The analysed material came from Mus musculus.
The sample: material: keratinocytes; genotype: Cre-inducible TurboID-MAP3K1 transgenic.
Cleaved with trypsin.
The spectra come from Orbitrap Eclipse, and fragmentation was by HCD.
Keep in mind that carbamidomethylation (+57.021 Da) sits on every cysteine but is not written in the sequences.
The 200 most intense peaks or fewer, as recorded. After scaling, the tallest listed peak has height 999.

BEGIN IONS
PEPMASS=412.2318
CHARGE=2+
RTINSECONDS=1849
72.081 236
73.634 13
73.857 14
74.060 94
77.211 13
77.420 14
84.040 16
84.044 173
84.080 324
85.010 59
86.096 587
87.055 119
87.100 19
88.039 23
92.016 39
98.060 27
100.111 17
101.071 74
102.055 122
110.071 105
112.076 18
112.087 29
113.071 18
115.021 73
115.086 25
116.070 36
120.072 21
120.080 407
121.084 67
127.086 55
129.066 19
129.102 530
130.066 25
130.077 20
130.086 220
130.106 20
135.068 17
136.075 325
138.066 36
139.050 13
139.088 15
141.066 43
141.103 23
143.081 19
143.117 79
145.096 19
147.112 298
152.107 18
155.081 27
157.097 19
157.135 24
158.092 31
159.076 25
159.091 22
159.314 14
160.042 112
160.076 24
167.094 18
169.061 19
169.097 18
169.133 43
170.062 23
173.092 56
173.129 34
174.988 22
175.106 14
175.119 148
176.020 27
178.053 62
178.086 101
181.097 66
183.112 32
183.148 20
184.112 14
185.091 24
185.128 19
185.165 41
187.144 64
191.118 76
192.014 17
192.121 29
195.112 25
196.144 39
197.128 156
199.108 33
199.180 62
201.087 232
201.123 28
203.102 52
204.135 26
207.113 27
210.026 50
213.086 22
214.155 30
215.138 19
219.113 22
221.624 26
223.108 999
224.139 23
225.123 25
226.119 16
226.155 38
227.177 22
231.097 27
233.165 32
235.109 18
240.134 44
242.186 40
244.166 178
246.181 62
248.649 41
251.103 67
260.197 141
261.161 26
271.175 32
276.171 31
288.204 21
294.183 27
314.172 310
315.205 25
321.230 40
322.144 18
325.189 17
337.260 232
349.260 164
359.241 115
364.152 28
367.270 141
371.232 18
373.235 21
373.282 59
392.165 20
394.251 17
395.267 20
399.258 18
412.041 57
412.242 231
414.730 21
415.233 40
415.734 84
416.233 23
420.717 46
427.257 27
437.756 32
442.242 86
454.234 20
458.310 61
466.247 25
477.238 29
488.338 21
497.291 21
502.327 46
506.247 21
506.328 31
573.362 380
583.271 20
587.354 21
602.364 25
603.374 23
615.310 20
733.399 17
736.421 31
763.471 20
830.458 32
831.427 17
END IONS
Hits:
1. SYAELIK (almost certain)
Mods: none
Molecular formula: C38H62N8O12
Matched intensity: 42%
Cleavages seen: 6 of 6
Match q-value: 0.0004
Protein's organism: Mus musculus
Precursor neutral mass: 822.449 Da
Labelled peaks:
m/z 147.11: y1
m/z 260.20: y2
m/z 373.28: y3
m/z 502.33: y4
m/z 573.36: y5
m/z 736.42: y6
m/z 251.10: b2
m/z 322.14: b3
m/z 129.10: y1-H2O
m/z 130.09: y1-NH3
m/z 242.19: y2-H2O
m/z 223.11: a2
m/z 314.17: internal-AEL
m/z 364.15: internal-YAE
m/z 427.26: internal-AELI
m/z 477.24: internal-YAEL
m/z 84.04: immonium E-H2O
m/z 84.08: immonium K-NH3
m/z 86.10: immonium L/I
m/z 102.06: immonium E
m/z 136.08: immonium Y
m/z 87.10: immonium L/I isotope